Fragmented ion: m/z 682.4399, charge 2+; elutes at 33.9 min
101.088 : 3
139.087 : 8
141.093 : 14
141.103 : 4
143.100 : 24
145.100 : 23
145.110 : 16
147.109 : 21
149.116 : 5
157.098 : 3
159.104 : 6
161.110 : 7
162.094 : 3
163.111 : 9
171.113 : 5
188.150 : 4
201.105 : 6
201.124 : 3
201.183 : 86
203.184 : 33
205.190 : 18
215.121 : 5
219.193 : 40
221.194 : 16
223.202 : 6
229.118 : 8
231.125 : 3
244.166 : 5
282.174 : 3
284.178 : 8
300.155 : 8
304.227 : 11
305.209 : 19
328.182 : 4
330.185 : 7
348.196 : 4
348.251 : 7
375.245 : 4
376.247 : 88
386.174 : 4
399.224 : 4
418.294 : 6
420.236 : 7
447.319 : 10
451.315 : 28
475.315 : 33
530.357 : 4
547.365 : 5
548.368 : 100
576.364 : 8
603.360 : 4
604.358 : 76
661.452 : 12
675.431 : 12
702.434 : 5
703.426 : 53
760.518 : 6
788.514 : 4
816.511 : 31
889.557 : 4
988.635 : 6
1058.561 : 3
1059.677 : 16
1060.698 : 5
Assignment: [iTRAQ8plex]-AVEVLPK[iTRAQ8plex], confident, 99%
Mods: an iTRAQ 8-plex tag on the N-terminus and an iTRAQ 8-plex tag on K7
Chemical formula: C49[13C]14H110N14[15N]2O16
Error: -3.2 ppm
Explained intensity: 52%
Backbone bonds with an ion: 6 of 6
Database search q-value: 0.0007
Order not fixed by the main ion series: none
Assignments:
- y_1, 451.315
- y_2, 548.368
- y_3, 661.452
- y_4, 760.518
- y_5, 889.557
- y_6, 988.635
- b_1, 376.247
- b_2, 475.315
- b_3, 604.358
- b_4, 703.426
- b_5, 816.511
- y_2-H2O, 530.357
- a_1, 348.251
- a_2, 447.319
- a_3, 576.364
- a_4, 675.431
- a_5, 788.514
- internal-VE-CO, 201.124
- internal-VE, 229.118
- internal-VEV, 328.182
- whole tag, 305.209

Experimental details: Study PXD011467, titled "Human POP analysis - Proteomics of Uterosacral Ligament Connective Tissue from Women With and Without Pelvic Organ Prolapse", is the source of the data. The sample was prepared from Homo sapiens. Sample conditions: material: uterosacral ligament connective tissue. Protease: trypsin. Data were collected on Q Exactive.